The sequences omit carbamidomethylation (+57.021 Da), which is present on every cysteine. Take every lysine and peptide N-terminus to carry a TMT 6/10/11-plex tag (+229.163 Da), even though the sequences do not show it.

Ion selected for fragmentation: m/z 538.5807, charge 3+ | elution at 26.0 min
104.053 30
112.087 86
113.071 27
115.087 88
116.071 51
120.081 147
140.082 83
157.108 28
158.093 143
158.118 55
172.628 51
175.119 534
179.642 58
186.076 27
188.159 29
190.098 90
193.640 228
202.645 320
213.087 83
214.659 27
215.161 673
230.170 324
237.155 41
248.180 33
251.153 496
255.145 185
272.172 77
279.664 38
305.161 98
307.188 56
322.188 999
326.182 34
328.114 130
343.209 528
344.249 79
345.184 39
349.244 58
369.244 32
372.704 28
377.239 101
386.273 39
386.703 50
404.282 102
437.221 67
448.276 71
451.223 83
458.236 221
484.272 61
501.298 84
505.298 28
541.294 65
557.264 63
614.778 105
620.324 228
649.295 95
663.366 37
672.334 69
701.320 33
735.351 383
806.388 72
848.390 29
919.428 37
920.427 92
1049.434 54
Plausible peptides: {"RN(+0.98)GMM(+15.99)EPDDFR": "high"}
PTMs: deamidation on N2 and oxidation on M5; Chemical formula: C63[13C]4H105N18[15N]O23S2; Theoretical neutral mass: 1612.7177 Da; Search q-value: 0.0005; From protein: Alpha-actinin-3 (Actn3, O88990); Precursor neutral mass: 1612.720 Da
Explained peaks: 175.119 y(1); 322.188 y(2); 649.295 y(5); 386.273 b(1); 193.640 b(1)²⁺; 501.298 b(2); 251.153 b(2)²⁺; 279.664 b(3)²⁺; 345.184 b(4)²⁺; 157.108 y(1)-H2O; 158.093 y(1)-NH3; 305.161 y(2)-NH3; 1049.434 y(9)-CH4SO; 484.272 b(2)-NH3; 541.294 b(3)-NH3; 672.334 b(4)-NH3; 328.114 PDD internal; 104.053 imm(M); 112.087 imm(R-NH3); 120.081 imm(F); 230.170 tag ion

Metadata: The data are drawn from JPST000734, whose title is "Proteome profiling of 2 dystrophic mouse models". Biological source: Mus musculus. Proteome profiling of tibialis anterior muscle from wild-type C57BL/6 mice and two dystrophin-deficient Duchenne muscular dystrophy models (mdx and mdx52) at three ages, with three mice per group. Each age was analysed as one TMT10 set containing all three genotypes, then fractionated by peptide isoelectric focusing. Conditions of this sample: strain: C57BL/6 background; material: tibialis anterior muscle; health: mixed: healthy and Duchenne muscular dystrophy models; multiplexed genotypes: wild type, mdx, mdx52 (3 mice each); fraction: IEF fraction 22. Protein digestion was performed with trypsin. Spectra were recorded on Q Exactive using HCD fragmentation.